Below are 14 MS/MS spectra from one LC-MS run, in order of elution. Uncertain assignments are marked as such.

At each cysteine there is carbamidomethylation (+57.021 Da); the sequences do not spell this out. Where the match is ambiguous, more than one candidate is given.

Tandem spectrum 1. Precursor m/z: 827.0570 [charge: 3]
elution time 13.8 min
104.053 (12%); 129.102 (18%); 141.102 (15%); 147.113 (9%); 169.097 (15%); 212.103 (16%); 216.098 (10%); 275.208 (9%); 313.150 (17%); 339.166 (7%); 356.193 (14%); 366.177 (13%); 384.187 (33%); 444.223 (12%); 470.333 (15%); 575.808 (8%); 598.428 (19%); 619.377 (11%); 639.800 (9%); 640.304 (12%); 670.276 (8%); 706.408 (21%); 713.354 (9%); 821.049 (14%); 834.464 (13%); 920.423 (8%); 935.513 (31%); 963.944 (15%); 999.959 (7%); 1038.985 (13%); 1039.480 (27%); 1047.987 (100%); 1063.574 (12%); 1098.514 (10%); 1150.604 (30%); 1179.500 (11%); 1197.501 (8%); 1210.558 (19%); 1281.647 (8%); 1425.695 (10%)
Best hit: no reliable match

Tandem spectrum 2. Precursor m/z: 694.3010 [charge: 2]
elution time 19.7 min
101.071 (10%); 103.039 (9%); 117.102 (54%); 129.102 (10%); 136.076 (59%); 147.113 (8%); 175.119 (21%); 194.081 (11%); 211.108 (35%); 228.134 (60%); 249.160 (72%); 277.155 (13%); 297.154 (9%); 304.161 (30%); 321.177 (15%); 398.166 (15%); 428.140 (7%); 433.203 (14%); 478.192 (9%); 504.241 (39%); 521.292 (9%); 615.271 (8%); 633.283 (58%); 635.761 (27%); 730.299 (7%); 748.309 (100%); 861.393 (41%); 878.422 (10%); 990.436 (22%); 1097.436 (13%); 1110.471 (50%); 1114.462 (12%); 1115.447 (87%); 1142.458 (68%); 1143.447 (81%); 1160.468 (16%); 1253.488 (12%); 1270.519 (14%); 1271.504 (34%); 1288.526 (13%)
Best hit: none found

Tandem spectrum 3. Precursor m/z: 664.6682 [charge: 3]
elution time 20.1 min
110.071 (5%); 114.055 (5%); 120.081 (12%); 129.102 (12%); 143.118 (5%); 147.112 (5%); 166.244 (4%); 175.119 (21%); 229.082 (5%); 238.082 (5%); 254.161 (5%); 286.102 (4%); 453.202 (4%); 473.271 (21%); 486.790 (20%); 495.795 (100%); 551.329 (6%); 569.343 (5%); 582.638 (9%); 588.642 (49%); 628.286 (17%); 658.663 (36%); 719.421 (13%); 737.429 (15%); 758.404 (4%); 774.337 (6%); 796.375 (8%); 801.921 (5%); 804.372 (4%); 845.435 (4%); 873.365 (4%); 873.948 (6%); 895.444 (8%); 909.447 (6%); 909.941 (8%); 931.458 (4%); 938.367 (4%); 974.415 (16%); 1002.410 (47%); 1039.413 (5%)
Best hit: none found

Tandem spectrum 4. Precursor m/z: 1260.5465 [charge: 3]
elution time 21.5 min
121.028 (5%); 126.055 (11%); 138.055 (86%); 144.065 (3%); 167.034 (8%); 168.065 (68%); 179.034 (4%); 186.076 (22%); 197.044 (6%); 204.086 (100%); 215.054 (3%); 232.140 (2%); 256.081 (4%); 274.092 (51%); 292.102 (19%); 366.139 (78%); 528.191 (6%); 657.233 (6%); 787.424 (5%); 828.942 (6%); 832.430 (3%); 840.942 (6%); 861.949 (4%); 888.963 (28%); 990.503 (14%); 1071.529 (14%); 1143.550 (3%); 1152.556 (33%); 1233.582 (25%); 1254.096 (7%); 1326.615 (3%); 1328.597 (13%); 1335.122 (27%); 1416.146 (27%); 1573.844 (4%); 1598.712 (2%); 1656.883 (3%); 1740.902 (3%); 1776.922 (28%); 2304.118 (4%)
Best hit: unidentified

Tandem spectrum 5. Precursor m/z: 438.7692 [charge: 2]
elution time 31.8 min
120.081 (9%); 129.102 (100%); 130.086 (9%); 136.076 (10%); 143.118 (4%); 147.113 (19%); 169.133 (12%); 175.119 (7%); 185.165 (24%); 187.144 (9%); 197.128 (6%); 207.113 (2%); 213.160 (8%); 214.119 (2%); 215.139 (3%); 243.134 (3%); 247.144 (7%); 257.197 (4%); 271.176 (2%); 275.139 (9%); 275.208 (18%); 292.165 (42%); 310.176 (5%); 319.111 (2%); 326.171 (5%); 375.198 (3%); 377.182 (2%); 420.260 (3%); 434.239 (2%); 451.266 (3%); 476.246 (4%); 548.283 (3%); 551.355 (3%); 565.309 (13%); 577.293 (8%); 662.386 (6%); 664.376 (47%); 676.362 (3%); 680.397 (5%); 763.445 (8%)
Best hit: LVVNYLR 90%
Peak identities: Imm-Y (136.076), y1 (175.119), a2 (185.165), b2 (213.160), y2-NH3 (271.176), internal-VNY (377.182), y3-NH3 (434.239), y3 (451.266), y4-NH3 (548.283), y4 (565.309), y5 (664.376), y6 (763.445)

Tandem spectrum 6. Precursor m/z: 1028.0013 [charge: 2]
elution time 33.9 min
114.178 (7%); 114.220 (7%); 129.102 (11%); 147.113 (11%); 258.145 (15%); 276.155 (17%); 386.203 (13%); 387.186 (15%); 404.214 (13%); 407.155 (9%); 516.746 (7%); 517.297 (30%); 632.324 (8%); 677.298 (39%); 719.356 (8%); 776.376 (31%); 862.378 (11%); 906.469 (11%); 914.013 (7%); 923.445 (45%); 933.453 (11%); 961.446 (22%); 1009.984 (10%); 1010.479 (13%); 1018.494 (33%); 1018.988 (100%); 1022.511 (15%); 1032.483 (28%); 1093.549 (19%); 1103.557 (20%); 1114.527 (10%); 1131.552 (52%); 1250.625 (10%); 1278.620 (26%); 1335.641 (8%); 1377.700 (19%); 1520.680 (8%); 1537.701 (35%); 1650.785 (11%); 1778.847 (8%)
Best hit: unassigned

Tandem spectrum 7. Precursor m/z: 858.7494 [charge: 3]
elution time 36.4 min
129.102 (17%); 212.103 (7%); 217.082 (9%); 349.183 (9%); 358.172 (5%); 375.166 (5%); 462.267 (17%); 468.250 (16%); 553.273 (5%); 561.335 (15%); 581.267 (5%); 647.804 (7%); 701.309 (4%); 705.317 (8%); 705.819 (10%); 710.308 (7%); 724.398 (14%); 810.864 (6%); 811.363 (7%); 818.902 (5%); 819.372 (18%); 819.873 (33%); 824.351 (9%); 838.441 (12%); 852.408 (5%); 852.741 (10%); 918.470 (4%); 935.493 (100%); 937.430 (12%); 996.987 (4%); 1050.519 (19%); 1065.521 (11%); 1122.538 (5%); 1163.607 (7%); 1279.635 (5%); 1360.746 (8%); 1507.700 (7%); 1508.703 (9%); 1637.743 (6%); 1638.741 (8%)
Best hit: none found

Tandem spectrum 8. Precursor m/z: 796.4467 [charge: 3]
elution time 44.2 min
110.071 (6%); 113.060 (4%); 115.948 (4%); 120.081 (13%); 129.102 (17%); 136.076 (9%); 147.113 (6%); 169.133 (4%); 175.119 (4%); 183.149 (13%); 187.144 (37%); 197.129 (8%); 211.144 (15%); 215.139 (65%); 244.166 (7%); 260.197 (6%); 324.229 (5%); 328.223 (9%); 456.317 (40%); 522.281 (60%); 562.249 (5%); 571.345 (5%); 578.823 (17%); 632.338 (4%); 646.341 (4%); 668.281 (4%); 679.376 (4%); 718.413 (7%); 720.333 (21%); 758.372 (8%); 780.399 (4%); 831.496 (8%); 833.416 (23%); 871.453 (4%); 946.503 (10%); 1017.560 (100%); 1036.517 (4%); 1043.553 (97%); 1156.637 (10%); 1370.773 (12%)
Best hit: none found

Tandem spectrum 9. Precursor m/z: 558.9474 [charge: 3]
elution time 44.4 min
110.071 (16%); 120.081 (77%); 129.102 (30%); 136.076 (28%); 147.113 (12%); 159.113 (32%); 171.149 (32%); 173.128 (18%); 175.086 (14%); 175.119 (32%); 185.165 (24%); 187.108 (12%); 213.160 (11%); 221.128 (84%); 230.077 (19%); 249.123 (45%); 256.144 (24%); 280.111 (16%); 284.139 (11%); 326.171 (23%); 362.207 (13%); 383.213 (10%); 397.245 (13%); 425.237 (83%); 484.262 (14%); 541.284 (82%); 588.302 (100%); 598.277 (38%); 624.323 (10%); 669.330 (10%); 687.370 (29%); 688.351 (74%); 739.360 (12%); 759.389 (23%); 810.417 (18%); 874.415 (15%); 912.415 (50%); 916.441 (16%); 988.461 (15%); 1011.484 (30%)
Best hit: no confident match

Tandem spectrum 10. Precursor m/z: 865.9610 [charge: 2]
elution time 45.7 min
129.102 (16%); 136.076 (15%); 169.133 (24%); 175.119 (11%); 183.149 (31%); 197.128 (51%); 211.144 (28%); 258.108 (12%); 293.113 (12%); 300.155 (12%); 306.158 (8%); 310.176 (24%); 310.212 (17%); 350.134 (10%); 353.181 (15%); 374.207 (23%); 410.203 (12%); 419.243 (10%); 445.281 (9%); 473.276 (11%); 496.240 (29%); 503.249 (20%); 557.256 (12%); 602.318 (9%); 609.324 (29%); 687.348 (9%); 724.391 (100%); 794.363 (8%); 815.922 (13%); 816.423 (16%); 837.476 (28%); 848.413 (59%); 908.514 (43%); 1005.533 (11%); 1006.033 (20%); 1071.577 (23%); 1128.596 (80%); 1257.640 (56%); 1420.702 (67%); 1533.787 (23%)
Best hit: none found

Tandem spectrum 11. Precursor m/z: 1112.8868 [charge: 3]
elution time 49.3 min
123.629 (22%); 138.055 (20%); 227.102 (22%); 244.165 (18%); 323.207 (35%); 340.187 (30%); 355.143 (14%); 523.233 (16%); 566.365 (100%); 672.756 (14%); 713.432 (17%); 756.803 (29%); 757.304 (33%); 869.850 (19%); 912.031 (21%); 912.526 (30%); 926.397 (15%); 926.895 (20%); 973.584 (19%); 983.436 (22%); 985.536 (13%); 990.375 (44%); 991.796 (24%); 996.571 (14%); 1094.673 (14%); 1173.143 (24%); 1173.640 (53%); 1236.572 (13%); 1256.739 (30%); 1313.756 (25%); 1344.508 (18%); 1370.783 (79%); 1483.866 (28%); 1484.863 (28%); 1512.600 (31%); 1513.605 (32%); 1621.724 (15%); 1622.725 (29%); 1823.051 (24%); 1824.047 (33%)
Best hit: unidentified
Seems to contain ions of: SCDKTHTCPPCPAPELLGGPSVFLFPPKPK, charge 3, m/z 1112.22; its peaks: y2 (244.165), y5 (566.365), y6 (713.432), y8 (973.584), b8 (990.375), y11 (1256.739), y12 (1313.756), b11 (1344.508), y13 (1370.783), y14 (1483.866), b13 (1512.600), y17 (1823.051)

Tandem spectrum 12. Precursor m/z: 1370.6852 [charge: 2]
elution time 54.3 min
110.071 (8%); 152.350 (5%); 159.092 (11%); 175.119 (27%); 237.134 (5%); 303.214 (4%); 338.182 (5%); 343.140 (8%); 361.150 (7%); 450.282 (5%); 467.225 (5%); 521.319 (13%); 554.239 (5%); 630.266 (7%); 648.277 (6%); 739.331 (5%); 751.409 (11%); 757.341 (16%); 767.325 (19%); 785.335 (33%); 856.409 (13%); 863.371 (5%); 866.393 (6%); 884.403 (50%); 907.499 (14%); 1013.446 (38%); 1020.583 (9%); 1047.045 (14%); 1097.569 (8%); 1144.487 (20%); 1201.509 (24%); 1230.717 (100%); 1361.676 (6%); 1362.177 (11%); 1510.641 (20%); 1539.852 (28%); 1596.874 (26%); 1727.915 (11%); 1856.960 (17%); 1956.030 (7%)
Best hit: unidentified

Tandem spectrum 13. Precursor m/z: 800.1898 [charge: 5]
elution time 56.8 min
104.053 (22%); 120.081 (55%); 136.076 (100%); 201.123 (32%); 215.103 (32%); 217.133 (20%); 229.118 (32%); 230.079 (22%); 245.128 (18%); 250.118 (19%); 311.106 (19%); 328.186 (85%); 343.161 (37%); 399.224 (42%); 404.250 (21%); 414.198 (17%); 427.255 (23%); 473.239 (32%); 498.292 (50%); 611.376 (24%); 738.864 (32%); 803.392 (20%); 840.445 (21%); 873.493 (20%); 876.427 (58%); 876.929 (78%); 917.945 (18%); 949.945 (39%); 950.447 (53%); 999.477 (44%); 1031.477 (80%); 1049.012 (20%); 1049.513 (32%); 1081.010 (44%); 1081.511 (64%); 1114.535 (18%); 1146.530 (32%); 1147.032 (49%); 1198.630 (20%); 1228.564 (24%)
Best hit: unassigned

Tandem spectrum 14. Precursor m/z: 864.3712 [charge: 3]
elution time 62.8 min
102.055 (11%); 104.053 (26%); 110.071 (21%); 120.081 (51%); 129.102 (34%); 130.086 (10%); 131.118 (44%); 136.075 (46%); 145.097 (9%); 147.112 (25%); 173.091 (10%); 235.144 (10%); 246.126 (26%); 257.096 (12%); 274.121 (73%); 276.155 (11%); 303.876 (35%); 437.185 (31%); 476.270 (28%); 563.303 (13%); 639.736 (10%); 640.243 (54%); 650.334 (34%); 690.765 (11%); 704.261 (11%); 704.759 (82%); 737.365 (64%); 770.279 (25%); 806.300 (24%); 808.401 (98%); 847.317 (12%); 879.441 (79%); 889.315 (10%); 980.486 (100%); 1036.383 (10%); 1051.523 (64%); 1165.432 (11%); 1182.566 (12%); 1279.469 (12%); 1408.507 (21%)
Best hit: unassigned

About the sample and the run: The sample was sourced from Homo sapiens. The sample: material: right atrium biopsy; clinical group: mitral valve regurgitation; fraction: 5. Protease for the digest: trypsin. Spectra from Q Exactive, fragmentation method HCD.